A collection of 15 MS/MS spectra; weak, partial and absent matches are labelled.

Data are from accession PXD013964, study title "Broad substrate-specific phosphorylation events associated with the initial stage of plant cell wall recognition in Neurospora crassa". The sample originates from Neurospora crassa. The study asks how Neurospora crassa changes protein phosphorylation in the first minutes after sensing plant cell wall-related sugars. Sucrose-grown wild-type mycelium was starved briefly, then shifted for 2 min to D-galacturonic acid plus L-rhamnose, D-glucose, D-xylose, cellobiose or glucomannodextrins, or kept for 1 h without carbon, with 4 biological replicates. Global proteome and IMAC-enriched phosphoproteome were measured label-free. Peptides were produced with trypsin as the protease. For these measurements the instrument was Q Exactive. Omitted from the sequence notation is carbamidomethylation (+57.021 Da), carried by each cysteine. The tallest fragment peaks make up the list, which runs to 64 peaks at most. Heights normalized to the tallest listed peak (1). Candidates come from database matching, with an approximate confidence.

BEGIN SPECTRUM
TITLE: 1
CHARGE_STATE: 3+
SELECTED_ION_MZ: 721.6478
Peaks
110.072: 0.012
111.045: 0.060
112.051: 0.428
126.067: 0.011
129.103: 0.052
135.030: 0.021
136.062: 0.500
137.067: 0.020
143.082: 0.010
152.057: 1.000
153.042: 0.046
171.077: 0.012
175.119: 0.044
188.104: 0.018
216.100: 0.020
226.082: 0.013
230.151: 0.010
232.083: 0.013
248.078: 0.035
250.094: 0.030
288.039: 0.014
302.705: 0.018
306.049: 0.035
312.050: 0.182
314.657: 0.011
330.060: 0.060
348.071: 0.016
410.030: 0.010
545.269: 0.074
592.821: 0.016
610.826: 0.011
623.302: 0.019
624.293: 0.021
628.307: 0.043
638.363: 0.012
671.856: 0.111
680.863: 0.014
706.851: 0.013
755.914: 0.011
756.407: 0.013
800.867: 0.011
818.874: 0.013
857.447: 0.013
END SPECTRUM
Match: NTGNS(ph)PSKNNLTKT(ph)PSGER with an M+1 precursor [0.80]
Labelled peaks: y1 +R (175.119) | y5 (545.269) | b2 +NT (216.100) | y6-H3PO4 (628.307) | y6-H3PO4^2+ (314.657) | y7-H3PO4 (756.407) | y8-H3PO4 (857.447) | y14-H3PO4^2+ (755.914) | a2 (188.104)

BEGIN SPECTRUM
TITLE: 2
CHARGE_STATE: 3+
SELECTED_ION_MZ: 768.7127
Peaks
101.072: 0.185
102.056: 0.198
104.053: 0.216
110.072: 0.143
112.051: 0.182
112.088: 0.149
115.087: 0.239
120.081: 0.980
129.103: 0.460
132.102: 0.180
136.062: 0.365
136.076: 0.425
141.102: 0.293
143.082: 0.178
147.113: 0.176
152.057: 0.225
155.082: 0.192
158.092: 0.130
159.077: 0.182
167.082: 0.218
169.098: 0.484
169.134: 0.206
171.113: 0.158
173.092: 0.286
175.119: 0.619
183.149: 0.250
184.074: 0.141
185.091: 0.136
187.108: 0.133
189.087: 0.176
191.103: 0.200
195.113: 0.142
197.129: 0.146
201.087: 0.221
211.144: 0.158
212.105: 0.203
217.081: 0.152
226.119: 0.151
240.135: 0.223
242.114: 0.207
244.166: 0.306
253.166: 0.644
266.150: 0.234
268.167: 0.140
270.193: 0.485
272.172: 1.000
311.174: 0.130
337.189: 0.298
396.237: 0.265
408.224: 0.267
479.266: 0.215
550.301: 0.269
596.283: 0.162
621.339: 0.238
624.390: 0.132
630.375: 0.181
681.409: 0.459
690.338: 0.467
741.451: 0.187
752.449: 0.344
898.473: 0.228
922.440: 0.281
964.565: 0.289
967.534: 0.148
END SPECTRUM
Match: LRPPPS(ph)PALSAAGSAAGGLLS(ph)PR with an M+1 precursor [0.70]; alternatively LRPPPSPALS(ph)AAGSAAGGLLS(ph)PR with an M+1 precursor [0.20]
The site of the modification is ambiguous.
Labelled peaks (top candidate): y1 +R (175.119) | y2 +P (272.172) | b2 +LR (270.193) | y1-NH3 (158.092) | y6-H3PO4 (624.390) | y7-H3PO4 (681.409) | y8-H3PO4 (752.449) | y11-H3PO4 (967.534) | b2-NH3 (253.166) | b6-H3PO4 (630.375) | imm(R-NH3) (112.088)

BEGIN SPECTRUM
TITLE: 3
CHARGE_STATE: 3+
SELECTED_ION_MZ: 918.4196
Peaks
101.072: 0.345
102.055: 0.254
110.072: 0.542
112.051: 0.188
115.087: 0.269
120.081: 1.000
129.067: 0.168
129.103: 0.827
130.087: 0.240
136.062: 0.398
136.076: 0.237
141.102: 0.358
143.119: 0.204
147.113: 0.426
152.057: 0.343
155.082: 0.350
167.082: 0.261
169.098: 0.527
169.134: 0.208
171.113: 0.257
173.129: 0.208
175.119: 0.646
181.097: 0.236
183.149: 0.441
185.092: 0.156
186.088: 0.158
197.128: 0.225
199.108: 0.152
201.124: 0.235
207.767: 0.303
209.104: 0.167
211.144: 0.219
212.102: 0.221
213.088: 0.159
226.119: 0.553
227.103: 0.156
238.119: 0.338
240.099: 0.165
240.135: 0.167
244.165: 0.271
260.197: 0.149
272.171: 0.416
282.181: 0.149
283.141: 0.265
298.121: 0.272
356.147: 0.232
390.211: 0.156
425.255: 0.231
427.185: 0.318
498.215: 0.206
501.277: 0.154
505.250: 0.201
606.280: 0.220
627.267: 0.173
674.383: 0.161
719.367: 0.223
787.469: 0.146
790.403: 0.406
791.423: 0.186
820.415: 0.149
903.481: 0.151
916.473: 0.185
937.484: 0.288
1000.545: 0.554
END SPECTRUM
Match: APSPMN(deam)GEHMPQT(ph)HEQLLAANASLK [0.45]
Labelled peaks: y1 +K (147.113) | y2 +L (260.197) | y7 (674.383) | y8 +L (787.469) | b2 +AP (169.098) | y1-H2O (129.103) | y1-NH3 (130.087) | y4-NH3^2+ (201.124) | b3-H2O (238.119) | a2 (141.102) | imm(Q) (101.072) | imm(E) (102.055) | imm(H) (110.072)

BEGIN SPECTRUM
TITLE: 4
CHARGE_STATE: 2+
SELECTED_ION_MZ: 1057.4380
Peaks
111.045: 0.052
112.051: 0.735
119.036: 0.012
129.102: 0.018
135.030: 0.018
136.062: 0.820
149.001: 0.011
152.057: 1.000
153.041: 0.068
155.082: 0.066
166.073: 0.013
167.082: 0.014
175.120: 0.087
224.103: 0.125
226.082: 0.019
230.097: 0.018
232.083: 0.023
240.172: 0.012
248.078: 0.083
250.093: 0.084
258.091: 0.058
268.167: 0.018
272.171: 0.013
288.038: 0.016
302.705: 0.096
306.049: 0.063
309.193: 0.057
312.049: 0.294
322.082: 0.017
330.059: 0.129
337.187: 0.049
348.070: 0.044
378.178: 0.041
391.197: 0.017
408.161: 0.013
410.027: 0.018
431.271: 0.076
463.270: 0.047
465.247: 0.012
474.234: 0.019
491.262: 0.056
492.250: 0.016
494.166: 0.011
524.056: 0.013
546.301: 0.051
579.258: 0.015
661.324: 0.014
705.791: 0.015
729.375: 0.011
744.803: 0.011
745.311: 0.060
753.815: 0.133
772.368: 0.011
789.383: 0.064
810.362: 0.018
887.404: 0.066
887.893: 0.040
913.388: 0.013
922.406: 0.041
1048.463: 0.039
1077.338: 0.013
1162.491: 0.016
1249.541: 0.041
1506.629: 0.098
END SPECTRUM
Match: ATS(ph)PGLPCSNGSDQDDQKR with an M+1 precursor [0.65]; alternatively AT(ph)SPGLPCSNGSDQDDQKR with an M+1 precursor [0.35]
The site of the modification is ambiguous.
Labelled peaks (top candidate): y1 +R (175.120) | y3 +QK (431.271) | y4 +D (546.301) | y5 +D (661.324) | y6 +Q (789.383) | y9 +GSD (1048.463) | y10 +N (1162.491) | y11 +S (1249.541) | y13 +PC (1506.629) | y13^2+ (753.815) | y14^2+ +L (810.362) | y16^2+ +PG (887.404) | b5 (494.166) | y6-NH3 (772.368) | y13-H2O^2+ (744.803) | y13-NH3^2+ (745.311) | b2-H2O (155.082) | b3-H2O (322.082)

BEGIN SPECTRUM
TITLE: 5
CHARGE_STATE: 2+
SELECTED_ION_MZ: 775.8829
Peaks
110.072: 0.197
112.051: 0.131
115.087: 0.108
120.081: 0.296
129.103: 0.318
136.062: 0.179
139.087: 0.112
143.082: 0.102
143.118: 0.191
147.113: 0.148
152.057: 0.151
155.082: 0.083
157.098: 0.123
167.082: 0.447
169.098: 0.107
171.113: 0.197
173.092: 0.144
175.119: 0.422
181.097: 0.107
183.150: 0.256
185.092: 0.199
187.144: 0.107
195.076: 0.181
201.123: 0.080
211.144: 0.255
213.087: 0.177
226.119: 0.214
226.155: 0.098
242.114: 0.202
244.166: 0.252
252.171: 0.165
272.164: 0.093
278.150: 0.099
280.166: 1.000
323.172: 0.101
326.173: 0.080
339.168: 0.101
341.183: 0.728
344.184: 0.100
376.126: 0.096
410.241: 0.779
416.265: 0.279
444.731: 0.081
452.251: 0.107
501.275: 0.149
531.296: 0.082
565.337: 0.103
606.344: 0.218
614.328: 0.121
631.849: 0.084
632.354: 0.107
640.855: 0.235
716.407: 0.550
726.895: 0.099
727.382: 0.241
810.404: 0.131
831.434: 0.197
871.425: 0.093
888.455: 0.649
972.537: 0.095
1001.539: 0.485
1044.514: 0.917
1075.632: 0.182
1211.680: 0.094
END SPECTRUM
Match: TAS(ph)PLLGN(deam)GKDIQR [0.90]
Backbone bonds with an ion: 9 of 13
Labelled peaks: y1 +R (175.119) | y3 +IQ (416.265) | y4 +D (531.296) | y6 +GK (716.407) | y7 +N(deam) (831.434) | y8 +G (888.455) | y8^2+ (444.731) | y9 +L (1001.539) | y9^2+ (501.275) | y11 +PL (1211.680) | y11^2+ (606.344) | b2 +TA (173.092) | y8-NH3 (871.425) | y12-H3PO4^2+ (640.855) | b2-H2O (155.082) | b3-H3PO4 (242.114) | b4-H3PO4 (339.168) | b5-H3PO4 (452.251) | b6-H3PO4 (565.337) | p-H3PO4^2+ (726.895)

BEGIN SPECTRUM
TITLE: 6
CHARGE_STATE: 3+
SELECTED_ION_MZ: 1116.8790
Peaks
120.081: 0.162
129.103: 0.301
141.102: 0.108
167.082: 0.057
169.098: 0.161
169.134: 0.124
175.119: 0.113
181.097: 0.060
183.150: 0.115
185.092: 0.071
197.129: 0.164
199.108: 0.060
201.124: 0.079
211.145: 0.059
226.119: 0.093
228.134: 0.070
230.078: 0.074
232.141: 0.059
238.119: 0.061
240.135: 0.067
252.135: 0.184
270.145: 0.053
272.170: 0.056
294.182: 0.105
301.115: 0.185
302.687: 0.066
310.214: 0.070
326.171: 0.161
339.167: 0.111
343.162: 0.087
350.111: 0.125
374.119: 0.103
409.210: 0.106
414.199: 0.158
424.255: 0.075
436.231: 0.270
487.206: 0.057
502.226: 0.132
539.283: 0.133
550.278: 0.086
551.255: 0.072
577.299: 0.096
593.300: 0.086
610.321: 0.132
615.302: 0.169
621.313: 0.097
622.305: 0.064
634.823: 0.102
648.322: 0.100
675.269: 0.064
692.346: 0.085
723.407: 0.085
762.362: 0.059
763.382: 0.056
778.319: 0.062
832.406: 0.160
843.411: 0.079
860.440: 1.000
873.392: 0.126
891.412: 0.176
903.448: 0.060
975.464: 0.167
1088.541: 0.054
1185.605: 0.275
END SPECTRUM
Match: EFKDEEIPVINDAILSPAT(ph)PLDPAAANGFGR with an M+1 precursor [0.50]; alternatively EFKDEEIPVINDAILS(ph)PATPLDPAAANGFGR with an M+1 precursor [0.35]
The site of the modification is ambiguous.
Labelled peaks (top candidate): y1 +R (175.119) | y2 +G (232.141) | y4 +GF (436.231) | y5 +N (550.278) | y6 +A (621.313) | y7 +A (692.346) | y8 +A (763.382) | y9 +P (860.440) | y10 +D (975.464) | y11 +L (1088.541) | y12 +P (1185.605) | y12^2+ (593.300) | b6 (778.319) | b7 +I (891.412) | y9-NH3 (843.411) | y13-H3PO4^2+ (634.823) | b4-H2O (502.226) | b7-H2O (873.392) | internal-PA-CO (141.102) | internal-SP-H2O (167.082) | internal-PA (169.098) | internal-PV-CO (169.134) | internal-IP-CO (183.150) | internal-SP (185.092) | internal-PV (197.129) | internal-LS (201.124) | internal-IP (211.145) | internal-IN (228.134) | internal-ND (230.078) | internal-PAA (240.135) | internal-NDA (301.115) | internal-IPV (310.214) | internal-PLD (326.171) | internal-IND (343.162) | internal-PAT(ph) (350.111) | internal-DEE (374.119) | internal-INDA (414.199) | internal-PVIN (424.255) | internal-DEEI (487.206) | internal-PVIND (539.283) | internal-PVINDA (610.321) | imm(F) (120.081)

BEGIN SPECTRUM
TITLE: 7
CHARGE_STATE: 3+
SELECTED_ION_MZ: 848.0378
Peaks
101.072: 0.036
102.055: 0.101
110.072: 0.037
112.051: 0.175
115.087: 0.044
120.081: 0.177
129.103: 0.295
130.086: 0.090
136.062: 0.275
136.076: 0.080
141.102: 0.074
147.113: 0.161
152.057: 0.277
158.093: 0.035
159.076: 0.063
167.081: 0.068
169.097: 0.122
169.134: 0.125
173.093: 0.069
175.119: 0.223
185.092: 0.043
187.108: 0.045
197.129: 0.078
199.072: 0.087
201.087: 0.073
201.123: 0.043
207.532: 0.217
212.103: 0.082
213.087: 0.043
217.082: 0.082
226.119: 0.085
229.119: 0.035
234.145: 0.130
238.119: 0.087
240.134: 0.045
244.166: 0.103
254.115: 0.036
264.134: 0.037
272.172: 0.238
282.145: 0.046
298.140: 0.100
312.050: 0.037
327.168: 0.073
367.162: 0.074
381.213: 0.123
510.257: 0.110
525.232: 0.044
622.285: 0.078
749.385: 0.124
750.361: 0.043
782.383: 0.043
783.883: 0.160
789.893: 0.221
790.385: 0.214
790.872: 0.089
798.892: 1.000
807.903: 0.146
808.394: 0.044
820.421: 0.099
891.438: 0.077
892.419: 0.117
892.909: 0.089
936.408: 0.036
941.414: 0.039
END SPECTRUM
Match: ESVSASVPPSAGPDSADS(ph)PNVEFSK with an M+1 precursor [0.75]; alternatively ESVSASVPPSAGPDS(ph)ADSPNVEFSK with an M+1 precursor [0.10]
The site of the modification is ambiguous.
Labelled peaks (top candidate): y1 +K (147.113) | y2 +S (234.145) | y3 +F (381.213) | y4 +E (510.257) | y7 +PNV (820.421) | b2 +ES (217.082) | y1-H2O (129.103) | y1-NH3 (130.086) | y18-H3PO4^2+ (892.419) | b2-H2O (199.072) | b3-H2O (298.140) | a1 (102.055) | imm(F) (120.081)

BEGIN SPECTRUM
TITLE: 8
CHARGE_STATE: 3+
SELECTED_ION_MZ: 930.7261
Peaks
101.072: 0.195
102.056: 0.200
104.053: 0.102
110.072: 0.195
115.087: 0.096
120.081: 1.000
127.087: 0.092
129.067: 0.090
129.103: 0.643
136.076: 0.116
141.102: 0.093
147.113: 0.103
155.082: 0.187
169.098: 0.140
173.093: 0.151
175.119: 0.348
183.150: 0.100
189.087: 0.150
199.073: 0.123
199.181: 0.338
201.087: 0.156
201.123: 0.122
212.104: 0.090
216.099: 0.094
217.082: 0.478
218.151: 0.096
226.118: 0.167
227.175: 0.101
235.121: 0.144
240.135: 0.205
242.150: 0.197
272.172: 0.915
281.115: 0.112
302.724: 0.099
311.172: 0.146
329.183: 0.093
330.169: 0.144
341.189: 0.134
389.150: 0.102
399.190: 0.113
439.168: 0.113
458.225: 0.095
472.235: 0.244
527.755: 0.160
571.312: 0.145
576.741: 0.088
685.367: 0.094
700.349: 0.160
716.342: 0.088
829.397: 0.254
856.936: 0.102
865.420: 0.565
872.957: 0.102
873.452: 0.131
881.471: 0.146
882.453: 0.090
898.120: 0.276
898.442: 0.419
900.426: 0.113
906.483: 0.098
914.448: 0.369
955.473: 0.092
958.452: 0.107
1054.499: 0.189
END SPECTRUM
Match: SELQSIMEQ(deam)FSEGGGGPGAEEVMS(ph)PR [0.55]; alternatively SELQSIMEQFSEGGGGPGAEEVMS(ph)PR with an M+1 precursor [0.30]
The extra dalton could be deamidation or an isotope peak.
Labelled peaks (top candidate): y1 +R (175.119) | y2 +P (272.172) | y3 +S(ph) (439.168) | y10^2+ (576.741) | b2 +SE (217.082) | b3 +L (330.169) | b4 +Q (458.225) | y4-H3PO4 (472.235) | y6-H3PO4 (700.349) | y10-H3PO4 (1054.499) | y10-H3PO4^2+ (527.755) | b2-H2O (199.073) | a2 (189.087) | internal-GGP (212.104) | internal-PGA (226.118) | internal-LQS-H2O (311.172) | internal-LQS (329.183) | imm(Q) (101.072) | imm(E) (102.056) | imm(M) (104.053) | imm(F) (120.081)

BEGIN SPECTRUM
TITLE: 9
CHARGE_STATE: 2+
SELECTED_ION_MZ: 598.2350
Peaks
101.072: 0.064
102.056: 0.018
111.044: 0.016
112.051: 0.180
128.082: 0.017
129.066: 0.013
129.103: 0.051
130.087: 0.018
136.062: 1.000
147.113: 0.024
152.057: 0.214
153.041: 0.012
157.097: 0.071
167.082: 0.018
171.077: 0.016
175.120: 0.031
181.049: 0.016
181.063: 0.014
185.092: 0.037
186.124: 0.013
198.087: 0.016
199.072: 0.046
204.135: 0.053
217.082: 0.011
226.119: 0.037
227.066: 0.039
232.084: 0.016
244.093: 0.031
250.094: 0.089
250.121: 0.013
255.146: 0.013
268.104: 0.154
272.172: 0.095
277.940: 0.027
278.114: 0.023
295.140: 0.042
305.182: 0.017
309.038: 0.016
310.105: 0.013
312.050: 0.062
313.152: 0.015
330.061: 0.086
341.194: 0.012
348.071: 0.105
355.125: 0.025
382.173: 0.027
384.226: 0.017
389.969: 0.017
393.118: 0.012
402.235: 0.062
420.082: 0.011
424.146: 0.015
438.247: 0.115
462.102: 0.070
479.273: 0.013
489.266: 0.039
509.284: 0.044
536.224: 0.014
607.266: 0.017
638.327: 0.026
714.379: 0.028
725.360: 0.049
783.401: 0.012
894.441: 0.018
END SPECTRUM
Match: EDQSEAPS(ph)PR [0.90]
Backbone bonds with an ion: 4 of 9
Labelled peaks: y1 +R (175.120) | y2 +P (272.172) | y4 +PS(ph) (536.224) | y5 +A (607.266) | y2-NH3 (255.146) | y3-H3PO4 (341.194) | y4-H3PO4 (438.247) | y5-H3PO4 (509.284) | y6-H3PO4 (638.327) | y7-H3PO4 (725.360) | b2-H2O (227.066) | b3-H2O (355.125) | a1 (102.056) | a2 (217.082) | imm(Q) (101.072)

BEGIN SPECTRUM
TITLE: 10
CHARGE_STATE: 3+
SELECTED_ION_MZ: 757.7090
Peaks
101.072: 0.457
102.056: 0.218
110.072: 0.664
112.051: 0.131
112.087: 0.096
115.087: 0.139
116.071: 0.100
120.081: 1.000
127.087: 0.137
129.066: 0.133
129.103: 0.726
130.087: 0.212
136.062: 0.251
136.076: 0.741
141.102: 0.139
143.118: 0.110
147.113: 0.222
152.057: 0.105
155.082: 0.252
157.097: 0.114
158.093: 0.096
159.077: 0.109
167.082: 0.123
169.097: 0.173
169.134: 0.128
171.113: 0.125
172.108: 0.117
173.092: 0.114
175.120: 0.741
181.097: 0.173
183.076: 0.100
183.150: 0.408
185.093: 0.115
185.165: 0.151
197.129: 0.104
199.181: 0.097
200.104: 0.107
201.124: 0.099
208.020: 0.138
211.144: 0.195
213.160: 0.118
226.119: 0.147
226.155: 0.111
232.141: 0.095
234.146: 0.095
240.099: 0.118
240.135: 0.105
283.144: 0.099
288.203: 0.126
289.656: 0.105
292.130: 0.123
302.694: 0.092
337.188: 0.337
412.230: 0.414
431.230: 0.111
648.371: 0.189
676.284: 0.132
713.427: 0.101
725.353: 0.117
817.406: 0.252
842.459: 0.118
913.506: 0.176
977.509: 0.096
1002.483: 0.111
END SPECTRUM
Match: none found

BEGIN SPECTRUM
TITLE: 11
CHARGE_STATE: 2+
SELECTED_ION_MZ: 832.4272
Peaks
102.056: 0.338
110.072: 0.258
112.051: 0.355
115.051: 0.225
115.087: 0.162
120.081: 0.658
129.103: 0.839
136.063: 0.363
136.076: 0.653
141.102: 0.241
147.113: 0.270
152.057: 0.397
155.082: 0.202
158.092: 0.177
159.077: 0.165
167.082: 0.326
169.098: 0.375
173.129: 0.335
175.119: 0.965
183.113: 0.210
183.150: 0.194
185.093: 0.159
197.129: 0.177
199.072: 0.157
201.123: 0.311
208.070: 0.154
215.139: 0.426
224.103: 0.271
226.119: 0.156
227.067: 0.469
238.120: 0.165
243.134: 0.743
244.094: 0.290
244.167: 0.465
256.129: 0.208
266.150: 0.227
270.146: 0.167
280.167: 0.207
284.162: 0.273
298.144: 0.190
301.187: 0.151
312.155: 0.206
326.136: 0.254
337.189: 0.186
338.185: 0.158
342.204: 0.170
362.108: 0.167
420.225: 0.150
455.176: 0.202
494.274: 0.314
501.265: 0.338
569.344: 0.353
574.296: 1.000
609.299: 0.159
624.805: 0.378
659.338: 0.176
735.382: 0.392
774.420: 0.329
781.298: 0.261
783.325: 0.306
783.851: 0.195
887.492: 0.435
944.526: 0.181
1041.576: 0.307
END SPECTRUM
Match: LEVLS(ph)PGLTVPGASSR with an M+1 precursor [0.99]
Backbone bonds with an ion: 9 of 15
Labelled peaks: y1 +R (175.119) | y4 +ASS (420.225) | y6 +PG (574.296) | y8 +TV (774.420) | y9 +L (887.492) | y10 +G (944.526) | y11 +P (1041.576) | b2 +LE (243.134) | b3 +V (342.204) | y1-NH3 (158.092) | a2 (215.139) | internal-PGA (226.119) | imm(E) (102.056)

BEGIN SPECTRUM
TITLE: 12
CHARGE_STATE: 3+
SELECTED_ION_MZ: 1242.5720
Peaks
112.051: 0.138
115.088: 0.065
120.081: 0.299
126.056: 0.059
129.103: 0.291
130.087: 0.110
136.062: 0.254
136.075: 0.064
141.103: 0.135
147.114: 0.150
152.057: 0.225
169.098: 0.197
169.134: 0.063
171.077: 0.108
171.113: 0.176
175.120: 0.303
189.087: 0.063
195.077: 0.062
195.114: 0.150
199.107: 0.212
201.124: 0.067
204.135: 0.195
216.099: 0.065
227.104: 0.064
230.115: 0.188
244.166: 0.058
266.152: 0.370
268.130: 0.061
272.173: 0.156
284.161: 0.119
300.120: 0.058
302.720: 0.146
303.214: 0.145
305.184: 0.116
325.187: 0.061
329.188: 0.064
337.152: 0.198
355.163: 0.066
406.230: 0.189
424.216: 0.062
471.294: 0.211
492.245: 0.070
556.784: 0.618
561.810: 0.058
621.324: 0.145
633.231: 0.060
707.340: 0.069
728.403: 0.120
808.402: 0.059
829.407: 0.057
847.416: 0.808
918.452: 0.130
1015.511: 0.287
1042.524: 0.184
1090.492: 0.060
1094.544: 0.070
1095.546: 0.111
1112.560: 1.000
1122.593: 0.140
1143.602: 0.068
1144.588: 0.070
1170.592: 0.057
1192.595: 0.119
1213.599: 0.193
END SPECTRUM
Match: STSNSGTPFTASTMANFDASGLPSLGGNNRYFELGR with an M+1 precursor [0.35]
Labelled peaks: y1 +R (175.120) | y5 (621.324) | b2 +ST (189.087) | b2-H2O (171.077) | imm(F) (120.081) | imm(Y) (136.075)

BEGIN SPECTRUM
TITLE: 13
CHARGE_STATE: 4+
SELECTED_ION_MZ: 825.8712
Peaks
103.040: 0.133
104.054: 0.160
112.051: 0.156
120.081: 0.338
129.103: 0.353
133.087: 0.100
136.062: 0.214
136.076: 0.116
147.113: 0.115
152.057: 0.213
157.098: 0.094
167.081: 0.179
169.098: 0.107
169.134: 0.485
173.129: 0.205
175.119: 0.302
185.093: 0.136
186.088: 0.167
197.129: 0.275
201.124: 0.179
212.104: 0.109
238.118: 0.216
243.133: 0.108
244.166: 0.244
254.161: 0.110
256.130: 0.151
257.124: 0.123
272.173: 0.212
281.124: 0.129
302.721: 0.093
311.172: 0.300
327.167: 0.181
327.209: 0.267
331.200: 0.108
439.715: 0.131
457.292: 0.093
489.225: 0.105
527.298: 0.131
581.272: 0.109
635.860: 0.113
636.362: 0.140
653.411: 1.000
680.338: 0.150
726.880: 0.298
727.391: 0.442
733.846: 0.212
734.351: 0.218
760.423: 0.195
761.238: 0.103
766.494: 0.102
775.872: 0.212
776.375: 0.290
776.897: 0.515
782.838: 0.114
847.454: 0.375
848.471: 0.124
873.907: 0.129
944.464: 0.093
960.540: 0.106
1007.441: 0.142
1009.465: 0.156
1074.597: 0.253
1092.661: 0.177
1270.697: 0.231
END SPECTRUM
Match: NSMRPATES(ph)REGS(ph)VPNS(ph)PAPSAALPVGRPK [0.30]; alternatively NSMRPAT(ph)ESREGS(ph)VPNS(ph)PAPSAALPVGRPK [0.30]; alternatively NSMRPAT(ph)ES(ph)REGSVPNS(ph)PAPSAALPVGRPK [0.15]
The site of the modification is ambiguous.
Labelled peaks (top candidate): y1 +K (147.113) | y2 +P (244.166) | y4 +GR (457.292) | y6 +PV (653.411) | y6^2+ (327.209) | y7 +L (766.494) | y11 (1092.661) | b4 (489.225) | y1-H2O (129.103) | b14-H3PO4^2+ (782.838) | imm(M) (104.054)

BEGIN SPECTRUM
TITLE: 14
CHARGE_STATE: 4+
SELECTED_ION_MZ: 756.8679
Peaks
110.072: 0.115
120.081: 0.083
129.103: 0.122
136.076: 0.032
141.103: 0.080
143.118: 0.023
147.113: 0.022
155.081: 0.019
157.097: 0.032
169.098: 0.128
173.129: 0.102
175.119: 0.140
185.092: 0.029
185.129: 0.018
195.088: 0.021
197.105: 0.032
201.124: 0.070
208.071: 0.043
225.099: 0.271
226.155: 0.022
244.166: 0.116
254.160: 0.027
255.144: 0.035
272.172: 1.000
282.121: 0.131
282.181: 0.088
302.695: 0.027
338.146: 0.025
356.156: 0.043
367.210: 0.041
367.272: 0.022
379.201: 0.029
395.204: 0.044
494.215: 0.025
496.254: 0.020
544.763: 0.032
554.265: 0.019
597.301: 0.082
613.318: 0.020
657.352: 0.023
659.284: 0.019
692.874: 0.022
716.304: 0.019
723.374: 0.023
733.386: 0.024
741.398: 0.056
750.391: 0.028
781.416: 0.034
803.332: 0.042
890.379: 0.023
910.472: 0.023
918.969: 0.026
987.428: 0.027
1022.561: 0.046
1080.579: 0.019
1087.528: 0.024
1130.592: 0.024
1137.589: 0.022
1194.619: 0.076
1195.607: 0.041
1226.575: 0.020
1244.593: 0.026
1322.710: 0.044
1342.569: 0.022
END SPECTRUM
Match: LSPALIAEHGKDIQHAPGSNPSSGFST(ph)PK with an M+1 precursor [0.55]; alternatively LSPALIAEHGKDIQHAPGSNPSSGFS(ph)TPK with an M+1 precursor [0.20]; alternatively LSPALIAEHGKDIQ(deam)HAPGSNPSSGFS(ph)TPK [0.10]
Labelled peaks (top candidate): y1 +K (147.113) | y2 +P (244.166) | y5 +FST(ph) (659.284) | y6 +G (716.304) | y7 +S (803.332) | y8 +S (890.379) | y9 +P (987.428) | y9^2+ (494.215) | y13 (1342.569) | b2 +LS (201.124) | y1-H2O (129.103) | y2-H2O (226.155) | y13-H3PO4 (1244.593) | a2 (173.129) | imm(H) (110.072) | imm(F) (120.081)

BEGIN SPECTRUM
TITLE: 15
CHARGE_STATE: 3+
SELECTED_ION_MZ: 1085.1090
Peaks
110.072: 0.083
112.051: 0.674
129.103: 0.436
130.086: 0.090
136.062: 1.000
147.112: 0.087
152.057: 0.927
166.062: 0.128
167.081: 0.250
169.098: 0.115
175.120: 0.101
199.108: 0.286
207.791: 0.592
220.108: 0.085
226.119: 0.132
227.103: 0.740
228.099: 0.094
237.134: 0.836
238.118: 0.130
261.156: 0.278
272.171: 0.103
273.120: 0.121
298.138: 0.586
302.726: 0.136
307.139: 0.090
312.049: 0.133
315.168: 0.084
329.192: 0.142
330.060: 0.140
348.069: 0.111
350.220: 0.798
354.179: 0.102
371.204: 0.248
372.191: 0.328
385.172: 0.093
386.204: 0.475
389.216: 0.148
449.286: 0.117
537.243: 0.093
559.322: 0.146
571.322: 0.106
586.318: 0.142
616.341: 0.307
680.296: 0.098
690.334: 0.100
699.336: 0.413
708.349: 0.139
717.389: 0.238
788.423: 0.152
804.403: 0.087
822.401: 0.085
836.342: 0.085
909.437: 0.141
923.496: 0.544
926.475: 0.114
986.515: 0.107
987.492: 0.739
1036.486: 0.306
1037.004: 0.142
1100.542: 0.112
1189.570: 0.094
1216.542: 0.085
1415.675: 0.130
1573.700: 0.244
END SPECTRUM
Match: VHLVGDSNSNS(ph)GSAS(ph)PAPEAS(ph)SSSATGGIQNK [0.15]; alternatively VHLVGDSNSNS(ph)GSAS(ph)PAPEASS(ph)SSATGGIQNK [0.15]; alternatively VHLVGDSNSNSGS(ph)AS(ph)PAPEAS(ph)SSSATGGIQNK [0.10]; alternatively VHLVGDSNSNSGS(ph)AS(ph)PAPEASS(ph)SSATGGIQNK [0.10]
The site of the modification is ambiguous.
Labelled peaks (top candidate): y1 +K (147.112) | y2 +N (261.156) | y3 +Q (389.216) | y5 +GI (559.322) | y6 +G (616.341) | y7 +T (717.389) | y8 +A (788.423) | y12 (1216.542) | b2 +VH (237.134) | b3 +L (350.220) | b4 +V (449.286) | b8 (822.401) | b9 +S (909.437) | y1-H2O (129.103) | y1-NH3 (130.086) | y3-H2O (371.204) | y3-NH3 (372.191) | y8-NH3^2+ (386.204) | y13-H3PO4 (1189.570) | y15-H3PO4 (1415.675) | y15-H3PO4^2+ (708.349) | b8-H2O (804.403) | internal-APE (298.138) | imm(H) (110.072)